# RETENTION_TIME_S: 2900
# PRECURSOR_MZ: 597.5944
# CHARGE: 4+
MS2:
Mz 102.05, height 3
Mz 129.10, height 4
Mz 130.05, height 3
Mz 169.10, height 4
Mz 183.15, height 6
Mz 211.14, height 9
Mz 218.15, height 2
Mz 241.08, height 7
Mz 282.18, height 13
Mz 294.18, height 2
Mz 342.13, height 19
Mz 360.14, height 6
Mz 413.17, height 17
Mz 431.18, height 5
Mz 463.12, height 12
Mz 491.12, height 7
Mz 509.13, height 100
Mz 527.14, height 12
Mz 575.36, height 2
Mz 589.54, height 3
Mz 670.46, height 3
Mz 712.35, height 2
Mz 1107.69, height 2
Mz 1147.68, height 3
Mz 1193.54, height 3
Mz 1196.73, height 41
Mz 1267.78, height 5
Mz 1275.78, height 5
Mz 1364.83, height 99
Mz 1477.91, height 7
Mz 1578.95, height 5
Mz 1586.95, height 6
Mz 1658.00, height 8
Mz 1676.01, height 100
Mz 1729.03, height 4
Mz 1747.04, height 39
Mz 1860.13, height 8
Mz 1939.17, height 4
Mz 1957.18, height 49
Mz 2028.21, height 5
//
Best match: [Acetyl]-SETAPLAPTIPAPAEKTPVKKKA
Assignment confidence: high
PTMs: acetylation on the N-terminus | Calculated mass: 2386.3472 Da | Bond coverage: 13 of 22 | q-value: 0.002 | Source protein: Histone H1.3 (H1-3, P16402) | Position in protein: 2-24 | Order not shown by the fragments: E2-T3, P13-T17, P18-K21, K22-A23
Assigned peaks: {"y2": 218.15, "y6": 670.46, "y11": 1196.73, "y12": 1267.78, "y13": 1364.83, "y14": 1477.91, "y15": 1578.95, "y16": 1676.01, "y17": 1747.04, "y18": 1860.13, "y19": 1957.18, "y20": 2028.21, "b1": 130.05, "b3": 360.14, "b4": 431.18, "b7": 712.35, "y16-H2O": 1658.00, "y17-H2O": 1729.03, "y19-H2O": 1939.17, "b2-H2O": 241.08, "b3-H2O": 342.13, "b4-H2O": 413.17, "a1": 102.05, "AP internal": 169.10, "PL-CO internal": 183.15, "PL internal": 211.14, "APL internal": 282.18}

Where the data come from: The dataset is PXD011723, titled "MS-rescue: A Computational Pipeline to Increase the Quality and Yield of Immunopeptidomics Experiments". Biological source: Homo sapiens. Experimental condition: strain: Jurkat; material: cells; health: T-cell acute lymphoblastic leukemia; treatment: lysis with sodium deoxycholate; dose: 0.25% (w/v); extract: HLA class I immunoprecipitation (W6/32); fraction: pooled odd fractions. The peptides were not produced by a protease digestion step. The experiment used Orbitrap Fusion Lumos as its mass spectrometer.